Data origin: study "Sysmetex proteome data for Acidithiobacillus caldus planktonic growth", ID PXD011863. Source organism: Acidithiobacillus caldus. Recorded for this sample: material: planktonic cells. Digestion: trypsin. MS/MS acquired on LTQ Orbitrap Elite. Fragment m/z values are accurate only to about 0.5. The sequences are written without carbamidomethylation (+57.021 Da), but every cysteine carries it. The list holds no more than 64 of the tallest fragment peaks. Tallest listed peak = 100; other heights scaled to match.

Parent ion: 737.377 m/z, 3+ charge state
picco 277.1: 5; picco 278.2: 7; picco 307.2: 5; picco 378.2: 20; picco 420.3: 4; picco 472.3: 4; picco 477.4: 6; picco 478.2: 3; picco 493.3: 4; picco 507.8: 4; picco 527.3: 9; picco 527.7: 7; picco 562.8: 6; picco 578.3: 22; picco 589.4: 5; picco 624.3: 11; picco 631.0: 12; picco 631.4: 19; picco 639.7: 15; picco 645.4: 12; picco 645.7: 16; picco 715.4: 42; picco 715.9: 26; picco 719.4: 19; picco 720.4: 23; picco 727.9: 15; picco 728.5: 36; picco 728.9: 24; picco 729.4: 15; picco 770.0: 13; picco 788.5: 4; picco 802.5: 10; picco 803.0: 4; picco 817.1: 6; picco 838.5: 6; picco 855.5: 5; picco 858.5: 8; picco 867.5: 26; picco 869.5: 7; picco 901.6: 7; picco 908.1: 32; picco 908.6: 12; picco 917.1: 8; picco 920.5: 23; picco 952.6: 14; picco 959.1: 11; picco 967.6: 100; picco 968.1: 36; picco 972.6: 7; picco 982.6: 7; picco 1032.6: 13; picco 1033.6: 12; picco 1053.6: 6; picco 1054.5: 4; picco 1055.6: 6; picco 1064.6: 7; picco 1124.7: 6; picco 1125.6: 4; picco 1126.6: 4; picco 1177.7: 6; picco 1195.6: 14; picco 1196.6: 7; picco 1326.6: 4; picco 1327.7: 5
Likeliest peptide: LYPGATGDFAALLNDLTVACK (prob. 90%)
Chemical formula: C99H156N24O31S
Explained intensity: 39%
Fragment assignments:
picco 277.1: 5 [b(2)]; picco 278.2: 7 [unassigned]; picco 307.2: 5 [y(2)]; picco 378.2: 20 [y(3)]; picco 420.3: 4 [unassigned]; picco 472.3: 4 [unassigned]; picco 477.4: 6 [y(4)]; picco 478.2: 3 [unassigned]; picco 493.3: 4 [unassigned]; picco 507.8: 4 [unassigned]; picco 527.3: 9 [unassigned]; picco 527.7: 7 [unassigned]; picco 562.8: 6 [unassigned]; picco 578.3: 22 [y(5)]; picco 589.4: 5 [b(12) 2+]; picco 624.3: 11 [unassigned]; picco 631.0: 12 [unassigned]; picco 631.4: 19 [unassigned]; picco 639.7: 15 [unassigned]; picco 645.4: 12 [unassigned]; picco 645.7: 16 [b(13) 2+]; picco 715.4: 42 [unassigned]; picco 715.9: 26 [unassigned]; picco 719.4: 19 [unassigned]; picco 720.4: 23 [unassigned]; picco 727.9: 15 [unassigned]; picco 728.5: 36 [unassigned]; picco 728.9: 24 [unassigned]; picco 729.4: 15 [unassigned]; picco 770.0: 13 [unassigned]; picco 788.5: 4 [y(7)-H2O]; picco 802.5: 10 [unassigned]; picco 803.0: 4 [unassigned]; picco 817.1: 6 [b(16) 2+]; picco 838.5: 6 [unassigned]; picco 855.5: 5 [unassigned]; picco 858.5: 8 [b(17)-H2O 2+]; picco 867.5: 26 [b(17) 2+]; picco 869.5: 7 [unassigned]; picco 901.6: 7 [unassigned]; picco 908.1: 32 [b(18)-H2O 2+]; picco 908.6: 12 [unassigned]; picco 917.1: 8 [b(18) 2+]; picco 920.5: 23 [y(8)]; picco 952.6: 14 [b(19) 2+]; picco 959.1: 11 [unassigned]; picco 967.6: 100 [y(19) 2+]; picco 968.1: 36 [unassigned]; picco 972.6: 7 [unassigned]; picco 982.6: 7 [unassigned]; picco 1032.6: 13 [b(20) 2+]; picco 1033.6: 12 [unassigned]; picco 1053.6: 6 [unassigned]; picco 1054.5: 4 [unassigned]; picco 1055.6: 6 [unassigned]; picco 1064.6: 7 [b(11)]; picco 1124.7: 6 [unassigned]; picco 1125.6: 4 [unassigned]; picco 1126.6: 4 [unassigned]; picco 1177.7: 6 [b(12)]; picco 1195.6: 14 [unassigned]; picco 1196.6: 7 [unassigned]; picco 1326.6: 4 [unassigned]; picco 1327.7: 5 [unassigned]